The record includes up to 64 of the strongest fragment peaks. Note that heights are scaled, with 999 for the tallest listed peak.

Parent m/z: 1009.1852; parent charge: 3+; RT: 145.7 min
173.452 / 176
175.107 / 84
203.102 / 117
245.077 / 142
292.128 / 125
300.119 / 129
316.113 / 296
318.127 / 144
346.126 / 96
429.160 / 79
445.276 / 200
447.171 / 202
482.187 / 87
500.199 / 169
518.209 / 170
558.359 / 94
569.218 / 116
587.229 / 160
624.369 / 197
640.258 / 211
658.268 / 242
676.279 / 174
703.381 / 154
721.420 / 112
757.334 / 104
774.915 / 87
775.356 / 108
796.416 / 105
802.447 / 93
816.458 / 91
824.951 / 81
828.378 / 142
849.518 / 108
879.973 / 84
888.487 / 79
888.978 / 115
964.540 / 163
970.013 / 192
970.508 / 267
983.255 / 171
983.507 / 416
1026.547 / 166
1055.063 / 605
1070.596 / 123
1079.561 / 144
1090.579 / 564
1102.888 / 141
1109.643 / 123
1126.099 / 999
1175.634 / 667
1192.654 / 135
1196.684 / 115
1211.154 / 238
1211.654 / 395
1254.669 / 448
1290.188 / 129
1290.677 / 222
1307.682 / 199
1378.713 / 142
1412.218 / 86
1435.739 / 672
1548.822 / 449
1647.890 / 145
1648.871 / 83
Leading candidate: TTDEASAVAAGLYQVIGADIDDKYIAQVK - confident
Mods: none | Molecular formula: C133H213N33O47 | Error: +1.5 ppm | Neutral mass: 3024.534 Da | Stretches of unproven order: A26-K29
What each peak is: y4 445.276 | y5 558.359 | y6 721.420 | y7 849.518 | y8 964.540 | y9 1079.561 | y10 1192.654 | y11 1307.682 | y12 1378.713 | y13 1435.739 | y14 1548.822 | y14++ 774.915 | y15 1647.890 | y16++ 888.487 | y17++ 970.013 | y18++ 1026.547 | y19++ 1055.063 | y20++ 1090.579 | y21++ 1126.099 | y22++ 1175.634 | y23++ 1211.154 | y24++ 1254.669 | y25++ 1290.188 | y27++ 1412.218 | b2 203.102 | b3 318.127 | b4 447.171 | b5 518.209 | b7 676.279 | y16-NH3++ 879.973 | b3-H2O 300.119 | b4-H2O 429.160 | b5-H2O 500.199 | b6-H2O 587.229 | b7-H2O 658.268 | b8-H2O 757.334 | b9-H2O 828.378 | a2 175.107 | int(DE) 245.077 | int(YQ) 292.128 | int(DEA) 316.113 | int(TDE) 346.126 | y17++ isotope 970.508 | y23++ isotope 1211.654

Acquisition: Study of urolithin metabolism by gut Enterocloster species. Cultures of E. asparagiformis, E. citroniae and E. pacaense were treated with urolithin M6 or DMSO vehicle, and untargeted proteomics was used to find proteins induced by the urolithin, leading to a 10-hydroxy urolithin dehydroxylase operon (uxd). The sample: material: cell lysate; treatment: vehicle (DMSO); time: 4 h. The sample was digested using trypsin. Note that the instrument was Orbitrap Fusion.